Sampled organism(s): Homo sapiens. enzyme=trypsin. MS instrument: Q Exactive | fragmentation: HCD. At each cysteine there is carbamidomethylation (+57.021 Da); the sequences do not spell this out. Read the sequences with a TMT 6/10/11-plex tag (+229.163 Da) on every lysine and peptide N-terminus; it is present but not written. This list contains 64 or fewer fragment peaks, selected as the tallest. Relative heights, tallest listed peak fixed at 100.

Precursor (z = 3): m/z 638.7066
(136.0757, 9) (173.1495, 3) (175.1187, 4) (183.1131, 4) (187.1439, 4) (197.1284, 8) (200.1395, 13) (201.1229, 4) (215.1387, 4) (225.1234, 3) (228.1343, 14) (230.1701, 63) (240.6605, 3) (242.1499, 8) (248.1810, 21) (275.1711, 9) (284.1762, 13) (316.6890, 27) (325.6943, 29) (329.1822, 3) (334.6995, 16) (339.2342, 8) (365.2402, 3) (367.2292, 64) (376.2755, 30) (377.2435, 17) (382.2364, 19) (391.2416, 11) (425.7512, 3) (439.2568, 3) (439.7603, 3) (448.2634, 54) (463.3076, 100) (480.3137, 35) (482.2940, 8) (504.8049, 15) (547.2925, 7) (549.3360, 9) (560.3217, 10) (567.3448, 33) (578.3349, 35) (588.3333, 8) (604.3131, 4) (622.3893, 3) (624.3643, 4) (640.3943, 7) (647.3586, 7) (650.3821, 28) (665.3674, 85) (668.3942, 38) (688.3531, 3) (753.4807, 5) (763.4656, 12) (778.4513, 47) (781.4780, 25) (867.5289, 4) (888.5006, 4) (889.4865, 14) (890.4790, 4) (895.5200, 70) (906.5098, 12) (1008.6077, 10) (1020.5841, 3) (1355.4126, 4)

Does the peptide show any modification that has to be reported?
No reportable modification.

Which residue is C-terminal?
Lysine [K].

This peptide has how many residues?
13 residues long.

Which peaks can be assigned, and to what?
376.2755 (y1 +K), 463.3076 (y2 +S), 578.3349 (y3 +D), 665.3674 (y4 +S), 778.4513 (y5 +L), 906.5098 (y6 +Q), 367.2292 (b1 +H), 480.3137 (b2 +I), 240.6605 (b2++), 567.3448 (b3 +S), 284.1762 (b3++), 668.3942 (b4 +T), 334.6995 (b4++), 781.4780 (b5 +L), 391.2416 (b5++), 895.5200 (b6 +N), 448.2634 (b6++), 1008.6077 (b7 +I), 504.8049 (b7++), 560.3217 (y3-H2O), 647.3586 (y4-H2O), 888.5006 (y6-H2O), 889.4865 (y6-NH3), 549.3360 (b3-H2O), 275.1711 (b3-H2O++), 650.3821 (b4-H2O), 325.6943 (b4-H2O++), 763.4656 (b5-H2O), 382.2364 (b5-H2O++), 439.2568 (b6-H2O++), 339.2342 (a1), 640.3943 (a4), 753.4807 (a5), 867.5289 (a6), 183.1131 (int IS-H2O), 187.1439 (int TL-CO), 197.1284 (int TL-H2O), 200.1395 (int LN-CO), 201.1229 (int IS), 215.1387 (int TL), 228.1343 (int LN), 242.1499 (int IQ), 329.1822 (int TLN), 230.1701 (tag ion), 439.7603 (b6-H2O++ iso1)

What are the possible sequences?
HISTLNIQLSDSK (99%)

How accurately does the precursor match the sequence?
Calculated m/z 638.7069 implies an error of -0.4 ppm.